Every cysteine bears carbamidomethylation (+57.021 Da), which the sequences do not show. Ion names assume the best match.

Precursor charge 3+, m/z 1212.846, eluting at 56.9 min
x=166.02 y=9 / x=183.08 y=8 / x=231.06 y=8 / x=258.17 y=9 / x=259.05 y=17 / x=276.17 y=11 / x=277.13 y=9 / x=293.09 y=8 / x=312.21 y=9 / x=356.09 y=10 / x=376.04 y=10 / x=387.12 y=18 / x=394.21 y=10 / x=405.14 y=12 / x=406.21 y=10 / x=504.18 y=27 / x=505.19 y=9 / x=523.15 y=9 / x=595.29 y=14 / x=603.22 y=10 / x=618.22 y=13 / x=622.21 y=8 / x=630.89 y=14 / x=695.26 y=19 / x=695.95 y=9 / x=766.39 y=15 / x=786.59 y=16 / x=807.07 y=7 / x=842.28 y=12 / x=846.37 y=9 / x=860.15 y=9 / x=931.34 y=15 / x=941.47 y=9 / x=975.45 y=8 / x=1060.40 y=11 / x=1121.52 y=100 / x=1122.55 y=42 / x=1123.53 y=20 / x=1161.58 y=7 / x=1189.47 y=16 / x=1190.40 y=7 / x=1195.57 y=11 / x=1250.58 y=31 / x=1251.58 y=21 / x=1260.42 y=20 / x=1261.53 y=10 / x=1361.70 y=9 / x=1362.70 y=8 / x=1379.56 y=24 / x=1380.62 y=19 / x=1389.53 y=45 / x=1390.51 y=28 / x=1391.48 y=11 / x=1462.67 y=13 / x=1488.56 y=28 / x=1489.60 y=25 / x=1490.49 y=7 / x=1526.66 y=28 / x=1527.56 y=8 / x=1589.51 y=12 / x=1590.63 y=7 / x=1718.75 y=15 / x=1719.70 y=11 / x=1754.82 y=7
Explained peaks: 231.06 = a(2) | 258.17 = y(2)-H2O | 259.05 = b(2) | 276.17 = y(2) | 387.12 = y(3)-H2O | 405.14 = y(3) | 504.18 = y(4) | 505.19 = y(4) M+1 | 595.29 = b(9)++ | 603.22 = y(5) | 630.89 = b(10)++ | 695.26 = b(11)++ | 766.39 = y(6) | 860.15 = b(14)++ | 931.34 = b(7) | 941.47 = b(15)++ | 1060.40 = b(8) | 1121.52 = y(9) | 1122.55 = y(9) M+1 | 1161.58 = a(9) | 1189.47 = b(9) | 1190.40 = b(9) M+1 | 1250.58 = y(10) | 1251.58 = y(10) M+1 | 1260.42 = b(10) | 1261.53 = b(10) M+1 | 1379.56 = y(11) | 1380.62 = y(11) M+1 | 1389.53 = b(11) | 1390.51 = b(11) M+1 | 1488.56 = b(12) | 1489.60 = b(12) M+1 | 1526.66 = y(12) | 1527.56 = y(12) M+1 | 1589.51 = b(13) | 1590.63 = b(13) M+1 | 1718.75 = b(14) | 1719.70 = b(14) M+1 | 1754.82 = y(14)
Putative IDs:
1) EEEREEEEEAEVTEYEVM[Oxidation]EEPEEYVVEEK at M+1: 0.90
Modified residues: oxidation on M18 | Calculated mass: 3634.5040 Da | Intensity explained: 74% | Backbone bonds with an ion: 19 of 28 | From protein: Titin (TTN, Q8WZ42) | Position in protein: 10438-10466 | Species: Homo sapiens | Precursor neutral mass: 3635.516 Da (M+1 peak)

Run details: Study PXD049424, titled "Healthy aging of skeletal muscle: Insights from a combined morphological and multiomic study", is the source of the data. The biological material was derived from Homo sapiens. Sample details: material: skeletal muscle biopsy; clinical group: healthy (no neuromuscular disorder); extract: whole tissue protein lysate, tryptic digest. Protease for the digest: trypsin. Spectra were acquired by HCD fragmentation; the instrument was Orbitrap Fusion Lumos. Fragment masses are of low resolution, good to about 0.5 m/z.